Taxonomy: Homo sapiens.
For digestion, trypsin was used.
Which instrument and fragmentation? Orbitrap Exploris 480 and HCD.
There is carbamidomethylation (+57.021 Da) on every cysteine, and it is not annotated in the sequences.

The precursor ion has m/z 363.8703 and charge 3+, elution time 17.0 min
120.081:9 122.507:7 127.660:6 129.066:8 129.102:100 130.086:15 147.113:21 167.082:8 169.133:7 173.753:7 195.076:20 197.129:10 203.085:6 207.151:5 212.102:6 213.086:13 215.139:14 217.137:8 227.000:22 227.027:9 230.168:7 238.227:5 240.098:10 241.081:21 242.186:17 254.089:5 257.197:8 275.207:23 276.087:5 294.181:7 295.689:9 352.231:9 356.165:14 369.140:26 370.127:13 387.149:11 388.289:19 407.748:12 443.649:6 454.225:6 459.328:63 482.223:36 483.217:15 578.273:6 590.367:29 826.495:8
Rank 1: QEELMALKK
Confidence in the match: 99%
Elemental formula: C47H84N12O15S
Calculated mass: 1088.5900 Da
Precursor error: -0.8 ppm
Cleavages seen: 6 of 8
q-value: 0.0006
Protein: Keratin, type I cytoskeletal 9 (KRT9, P35527)
Position in protein: 282-290
Taxon: Homo sapiens
Precursor neutral mass: 1088.589 Da
Order taken from the database: Q1-E3
Explained peaks:
129.102 → y_1-18
130.086 → y_1-17
147.113 → y_1
203.085 → MA internal
230.168 → y_4(2+)
240.098 → b_2-18
241.081 → b_2-17
242.186 → LK internal
257.197 → y_2-18
275.207 → y_2
295.689 → y_5(2+)
352.231 → y_6(2+)
369.140 → b_3-18
370.127 → b_3-17
387.149 → b_3
388.289 → y_3
407.748 → y_7-18(2+)
459.328 → y_4
482.223 → b_4-18
590.367 → y_5